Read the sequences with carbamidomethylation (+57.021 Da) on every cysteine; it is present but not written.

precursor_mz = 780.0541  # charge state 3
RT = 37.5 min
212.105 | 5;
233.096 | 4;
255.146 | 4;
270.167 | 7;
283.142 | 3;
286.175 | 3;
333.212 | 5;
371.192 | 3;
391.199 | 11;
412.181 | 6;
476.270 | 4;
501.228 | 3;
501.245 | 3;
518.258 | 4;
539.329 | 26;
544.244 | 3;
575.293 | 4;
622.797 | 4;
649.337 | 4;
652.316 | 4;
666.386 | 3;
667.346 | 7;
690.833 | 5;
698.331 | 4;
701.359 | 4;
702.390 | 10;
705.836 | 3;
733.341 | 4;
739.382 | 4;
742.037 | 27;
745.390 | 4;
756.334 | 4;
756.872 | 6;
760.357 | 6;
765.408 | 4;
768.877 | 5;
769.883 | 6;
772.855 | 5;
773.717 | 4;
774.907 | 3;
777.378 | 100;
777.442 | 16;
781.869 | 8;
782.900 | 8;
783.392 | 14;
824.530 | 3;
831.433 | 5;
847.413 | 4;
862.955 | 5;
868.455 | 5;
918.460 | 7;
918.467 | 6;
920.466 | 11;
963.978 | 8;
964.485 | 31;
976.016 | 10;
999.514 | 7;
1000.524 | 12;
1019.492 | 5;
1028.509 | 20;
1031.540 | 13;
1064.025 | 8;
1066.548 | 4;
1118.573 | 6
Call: GGPAESDDFMSYEKPTRPILK
Estimated confidence: fairly confident
PTMs: none
Molecular formula: C103H160N26O34S
Intensity explained: 20%
Bonds covered: 8 of 20
Observed mass: 2337.140 Da
Stretches of unproven order: D8-M10, S11-K14, P15-K21
Assignments: {"824.530": "y7+", "666.386": "y11++", "862.955": "y14++ +DFM", "920.466": "y15++ +D", "963.978": "y16++ +S", "1028.509": "y17++ +E", "1064.025": "y18++ +A", "742.037": "y19+++ +P", "212.105": "b3+ +GGP", "283.142": "b4+ +A", "412.181": "b5+ +E", "1019.492": "y17-H2O++", "255.146": "a4+"}

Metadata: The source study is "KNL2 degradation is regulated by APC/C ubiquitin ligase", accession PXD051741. Sample source (organism): Arabidopsis thaliana. Proteins were proteolysed with trypsin. Run on maXis.